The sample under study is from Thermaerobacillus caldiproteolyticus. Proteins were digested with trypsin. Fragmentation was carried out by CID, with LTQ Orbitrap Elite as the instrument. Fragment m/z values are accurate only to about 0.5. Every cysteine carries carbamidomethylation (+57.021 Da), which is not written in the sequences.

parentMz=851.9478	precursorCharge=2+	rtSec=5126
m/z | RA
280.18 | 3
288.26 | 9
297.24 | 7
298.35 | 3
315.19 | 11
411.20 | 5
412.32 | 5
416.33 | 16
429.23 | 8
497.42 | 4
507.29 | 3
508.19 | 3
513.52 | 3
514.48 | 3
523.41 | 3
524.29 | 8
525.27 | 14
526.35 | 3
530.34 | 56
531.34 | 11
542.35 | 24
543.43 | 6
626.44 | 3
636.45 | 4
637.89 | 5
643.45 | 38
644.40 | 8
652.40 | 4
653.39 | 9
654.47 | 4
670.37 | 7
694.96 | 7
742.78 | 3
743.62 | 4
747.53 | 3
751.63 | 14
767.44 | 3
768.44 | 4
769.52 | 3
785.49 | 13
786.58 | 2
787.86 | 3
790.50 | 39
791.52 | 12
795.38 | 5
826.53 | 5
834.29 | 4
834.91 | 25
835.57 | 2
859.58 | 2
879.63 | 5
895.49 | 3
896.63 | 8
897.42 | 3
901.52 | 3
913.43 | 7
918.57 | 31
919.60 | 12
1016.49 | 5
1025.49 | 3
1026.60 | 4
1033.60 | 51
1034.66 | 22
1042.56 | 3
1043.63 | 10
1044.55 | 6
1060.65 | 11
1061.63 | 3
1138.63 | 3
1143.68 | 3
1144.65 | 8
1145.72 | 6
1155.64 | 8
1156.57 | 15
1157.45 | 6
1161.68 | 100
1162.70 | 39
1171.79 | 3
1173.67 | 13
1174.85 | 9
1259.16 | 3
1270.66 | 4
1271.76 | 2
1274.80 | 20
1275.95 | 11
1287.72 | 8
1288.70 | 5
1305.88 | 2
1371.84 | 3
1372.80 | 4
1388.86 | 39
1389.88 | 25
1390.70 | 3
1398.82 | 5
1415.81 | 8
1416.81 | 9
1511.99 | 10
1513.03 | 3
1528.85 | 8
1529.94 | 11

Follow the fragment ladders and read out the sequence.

Precursor neutral mass is 1701.881 Da (m/z 851.9478, charge state 2+).

y series | from C-terminus | start H2O + H+ (19.018):
y2 288.26: +269.24 = possibly L/I + R
y3 416.33: +128.07 = K/Q
y4 530.34: +114.01 = N
y5 643.45: +113.11 = L/I
y6 790.50: +147.05 = F
y7 918.57: +128.07 = K/Q
y8 1033.60: +115.03 = D
y9 1161.68: +128.08 = K/Q
y10 1274.80: +113.12 = L/I
y11 1388.86: +114.06 = N
Mass difference, last y ion to MH+: 314.03 = possibly K/Q + W

Starting from a proton (1.007), the b series reads from the N-terminus:
b 315.19: +314.18 = possibly K/Q + W
b 429.23: +114.04 = N
b 542.35: +113.12 = L/I
b 670.37: +128.02 = K/Q
b 785.49: +115.12 = D
b 913.43: +127.94 = K/Q
b 1060.65: +147.22 = F
b 1173.67: +113.02 = L/I
b 1287.72: +114.05 = N
b 1415.81: +128.09 = K/Q
b 1528.85: +113.04 = L/I
Beyond the last b ion, up to the whole peptide (MH+, less water): 156.03 = R

These steps get as far as [314.18]NL(K/Q)D(K/Q)FLN(K/Q)LR, leaving the gaps open. L stands for leucine or isoleucine, which have the same mass.

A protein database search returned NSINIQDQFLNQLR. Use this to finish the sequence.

Gap 314.18 -> NSI (314.159)
The peptide's calculated mass is 1701.880 Da.

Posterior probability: 0.99
Ion assignments:
* 288.26 = y_2
* 297.24 = b_3-H2O
* 315.19 = b_3
* 411.20 = b_4-H2O
* 416.33 = y_3
* 429.23 = b_4
* 524.29 = b_5-H2O
* 525.27 = b_5-NH3
* 526.35 = b_5-NH3+i
* 530.34 = y_4
* 531.34 = y_4+i
* 542.35 = b_5
* 543.43 = b_5+i
* 626.44 = y_5-NH3
* 637.89 = y_10^2
* 643.45 = y_5
* 644.40 = y_5+i
* 652.40 = b_6-H2O
* 653.39 = b_6-NH3
* 654.47 = b_6-NH3+i
* 670.37 = b_6
* 694.96 = y_11^2
* 751.63 = y_12^2
* 767.44 = b_7-H2O
* 768.44 = b_7-NH3
* 785.49 = b_7
* 786.58 = b_7+i
* 790.50 = y_6
* 791.52 = y_6+i
* 895.49 = b_8-H2O
* 901.52 = y_7-NH3
* 913.43 = b_8
* 918.57 = y_7
* 919.60 = y_7+i
* 1016.49 = y_8-NH3
* 1033.60 = y_8
* 1034.66 = y_8+i
* 1042.56 = b_9-H2O
* 1043.63 = b_9-NH3
* 1044.55 = b_9-NH3+i
* 1060.65 = b_9
* 1061.63 = b_9+i
* 1143.68 = y_9-H2O
* 1144.65 = y_9-NH3
* 1155.64 = b_10-H2O
* 1156.57 = b_10-NH3
* 1157.45 = b_10-NH3+i
* 1161.68 = y_9
* 1162.70 = y_9+i
* 1173.67 = b_10
* 1174.85 = b_10+i
* 1270.66 = b_11-NH3
* 1271.76 = b_11-NH3+i
* 1274.80 = y_10
* 1275.95 = y_10+i
* 1287.72 = b_11
* 1288.70 = b_11+i
* 1371.84 = y_11-NH3
* 1372.80 = y_11-NH3+i
* 1388.86 = y_11
* 1389.88 = y_11+i
* 1398.82 = b_12-NH3
* 1415.81 = b_12
* 1528.85 = b_13